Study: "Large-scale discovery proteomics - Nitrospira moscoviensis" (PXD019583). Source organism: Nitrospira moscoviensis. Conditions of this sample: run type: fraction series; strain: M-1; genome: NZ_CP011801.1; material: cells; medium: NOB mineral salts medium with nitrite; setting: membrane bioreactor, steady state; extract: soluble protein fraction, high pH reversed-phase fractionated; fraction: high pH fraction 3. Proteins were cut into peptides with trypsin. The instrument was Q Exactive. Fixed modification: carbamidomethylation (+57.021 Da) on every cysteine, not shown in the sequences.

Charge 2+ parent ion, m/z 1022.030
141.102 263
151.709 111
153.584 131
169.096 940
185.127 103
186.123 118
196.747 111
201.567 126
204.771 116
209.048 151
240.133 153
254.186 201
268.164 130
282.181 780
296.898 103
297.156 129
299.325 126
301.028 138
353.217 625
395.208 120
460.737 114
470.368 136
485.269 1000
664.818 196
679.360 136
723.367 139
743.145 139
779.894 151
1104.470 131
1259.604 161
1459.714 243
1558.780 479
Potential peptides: {"GKETSLKDGDEVSIVPAIAGG": 0.60}
Measured neutral mass: 2042.045 Da
Annotated peaks: y6 485.269, b2-NH3 169.096, int(PAI) 282.181, int(PAIA) 353.217, b15 1558.780, b14 1459.714, b13-H2O++ 664.818, b12 1259.604, b15++ 779.894, int(VPA) 268.164, b3-H2O 297.156, b2 186.123, int(AI) 185.127